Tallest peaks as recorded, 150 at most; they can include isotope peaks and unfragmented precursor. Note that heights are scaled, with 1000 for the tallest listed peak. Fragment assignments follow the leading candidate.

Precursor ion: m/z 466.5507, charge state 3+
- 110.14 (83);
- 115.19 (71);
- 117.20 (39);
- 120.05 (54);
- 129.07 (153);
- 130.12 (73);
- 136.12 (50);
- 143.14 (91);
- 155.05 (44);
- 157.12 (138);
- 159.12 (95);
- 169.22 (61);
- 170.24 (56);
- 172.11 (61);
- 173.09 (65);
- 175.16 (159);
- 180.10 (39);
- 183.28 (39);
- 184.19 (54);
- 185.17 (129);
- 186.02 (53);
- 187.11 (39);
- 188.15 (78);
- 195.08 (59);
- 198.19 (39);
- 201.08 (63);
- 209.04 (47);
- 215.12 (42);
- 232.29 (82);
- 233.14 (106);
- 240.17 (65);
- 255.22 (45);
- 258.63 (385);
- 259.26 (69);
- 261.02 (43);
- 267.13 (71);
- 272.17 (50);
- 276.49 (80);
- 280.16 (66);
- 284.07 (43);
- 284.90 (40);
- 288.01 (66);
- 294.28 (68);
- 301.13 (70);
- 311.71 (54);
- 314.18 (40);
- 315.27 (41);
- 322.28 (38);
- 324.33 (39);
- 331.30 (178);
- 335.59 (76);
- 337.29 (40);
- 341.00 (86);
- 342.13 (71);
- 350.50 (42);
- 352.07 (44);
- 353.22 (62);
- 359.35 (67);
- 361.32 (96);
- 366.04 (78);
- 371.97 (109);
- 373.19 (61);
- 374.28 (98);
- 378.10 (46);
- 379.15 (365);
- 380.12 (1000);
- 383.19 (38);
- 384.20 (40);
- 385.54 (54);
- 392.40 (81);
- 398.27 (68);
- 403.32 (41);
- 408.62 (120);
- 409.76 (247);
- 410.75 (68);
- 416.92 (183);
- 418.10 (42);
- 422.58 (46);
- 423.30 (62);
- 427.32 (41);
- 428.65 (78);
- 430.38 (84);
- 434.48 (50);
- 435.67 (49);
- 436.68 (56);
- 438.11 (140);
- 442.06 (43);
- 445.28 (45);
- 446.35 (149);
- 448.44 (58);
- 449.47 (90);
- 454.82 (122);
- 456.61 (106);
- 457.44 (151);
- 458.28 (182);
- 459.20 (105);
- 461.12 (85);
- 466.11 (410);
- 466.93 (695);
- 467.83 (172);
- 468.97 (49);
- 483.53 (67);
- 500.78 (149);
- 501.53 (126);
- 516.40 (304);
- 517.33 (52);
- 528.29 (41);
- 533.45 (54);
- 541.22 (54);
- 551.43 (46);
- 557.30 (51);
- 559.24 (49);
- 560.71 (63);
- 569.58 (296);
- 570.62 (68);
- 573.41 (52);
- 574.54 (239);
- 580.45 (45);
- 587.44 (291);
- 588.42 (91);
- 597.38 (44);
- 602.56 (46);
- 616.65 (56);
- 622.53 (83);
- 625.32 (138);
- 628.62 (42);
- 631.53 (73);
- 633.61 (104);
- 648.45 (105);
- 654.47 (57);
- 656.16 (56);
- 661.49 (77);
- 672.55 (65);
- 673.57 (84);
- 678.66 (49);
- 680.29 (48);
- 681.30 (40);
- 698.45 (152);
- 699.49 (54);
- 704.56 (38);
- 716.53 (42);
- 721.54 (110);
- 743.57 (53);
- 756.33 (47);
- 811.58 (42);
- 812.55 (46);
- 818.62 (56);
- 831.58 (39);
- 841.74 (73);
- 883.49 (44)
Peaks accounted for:
ion	m/z
y1 +R	175.16
y2 +F	322.28
y3 +G	379.15
y4 +H	516.40
y4++	258.63
y5 +A	587.44
y9++	500.78
y10++ +H	569.58
b3 +MEH	398.27
b6 +GNE	698.45
y3-H2O	361.32
a2	233.14
y10+++ or b3-H2O	380.12
H immonium	110.14
y4 isotope	517.33
y5 isotope	588.42
b6 isotope	699.49
Candidate sequences: {"MEHGNEIAHGFR": "near certain"}
Mods: none | Formula: C59H88N20O18S | Calculated mass: 1396.6306 Da | Precursor error: -0.2 ppm | Bond coverage: 8 of 11

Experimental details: The sample was prepared from Methylorubrum extorquens PA1. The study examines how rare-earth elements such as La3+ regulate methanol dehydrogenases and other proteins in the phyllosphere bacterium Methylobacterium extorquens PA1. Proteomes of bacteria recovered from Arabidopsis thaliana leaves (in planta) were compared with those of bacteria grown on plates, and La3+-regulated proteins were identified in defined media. Sample conditions: strain: PA1; material: bacterial cells. Digestion of the proteins employed trypsin. Precursors were fragmented using HCD; instrument: Orbitrap Fusion. Expect fragment mass errors of up to 0.5 m/z.